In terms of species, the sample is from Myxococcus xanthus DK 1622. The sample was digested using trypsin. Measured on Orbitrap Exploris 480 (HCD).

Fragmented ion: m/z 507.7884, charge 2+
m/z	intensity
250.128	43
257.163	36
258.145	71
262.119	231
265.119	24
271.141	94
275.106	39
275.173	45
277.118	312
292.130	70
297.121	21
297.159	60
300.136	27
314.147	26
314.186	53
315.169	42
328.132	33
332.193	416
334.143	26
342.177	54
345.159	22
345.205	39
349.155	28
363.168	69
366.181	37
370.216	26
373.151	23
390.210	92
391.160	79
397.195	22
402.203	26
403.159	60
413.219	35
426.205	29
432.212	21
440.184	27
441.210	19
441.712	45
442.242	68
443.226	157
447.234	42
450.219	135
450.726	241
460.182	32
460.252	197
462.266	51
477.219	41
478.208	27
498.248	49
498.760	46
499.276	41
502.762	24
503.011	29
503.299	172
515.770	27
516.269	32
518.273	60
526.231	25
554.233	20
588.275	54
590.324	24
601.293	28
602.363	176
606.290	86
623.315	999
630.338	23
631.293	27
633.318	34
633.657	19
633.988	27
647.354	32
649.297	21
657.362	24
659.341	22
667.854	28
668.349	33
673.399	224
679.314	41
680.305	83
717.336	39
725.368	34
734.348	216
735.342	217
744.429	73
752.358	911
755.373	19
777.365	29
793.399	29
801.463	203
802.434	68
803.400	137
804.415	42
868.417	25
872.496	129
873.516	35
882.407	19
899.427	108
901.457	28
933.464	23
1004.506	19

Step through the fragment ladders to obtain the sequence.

The neutral mass of the precursor (m/z 507.7884, 2+) is 1013.562 Da.

The y-ion series, read from the C-terminus, with a start of 19.018 (water plus a proton):
y 390.210: +371.192 = a gap (residues unknown)
y 503.299: +113.089 = L/I
y 602.363: +99.064 = V
y 673.399: +71.036 = A
y 744.429: +71.030 = A
y 801.463: +57.034 = G
y 872.496: +71.033 = A
From: last y ion; to: whole peptide (MH+); difference: 142.07 = a mass that would fit A + A

b series, reading in from the N-terminus, initial value a proton (1.007):
b 271.141: +270.134 = a gap consistent with N + R
b 342.177: +71.036 = A
b 413.219: +71.042 = A

These singly charged ions give only part of the sequence: [142.07 Da]AGAAVL[371.192 Da]. Leu and Ile weigh the same, so both are written L.

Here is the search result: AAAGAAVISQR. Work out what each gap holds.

142.07 = AA (calculated 142.074)
371.192 = SQR (calculated 371.192)
Its calculated mass is 1013.562 Da, and the precursor gives 1013.562.

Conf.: 99%
Labelled peaks:
390.210: y3
503.299: y4
602.363: y5
673.399: y6
744.429: y7
801.463: y8
872.496: y9
271.141: b4
342.177: b5
413.219: b6
314.186: a5
499.276: precursor-NH3²⁺
Apparently also in the isolation window: GGFEYQGQK/2 at m/z 507.24, with b3 262.119, y2 275.173, y3 332.193, b4 391.160, y4 460.252, y5 623.315, y6 752.358, y7 899.427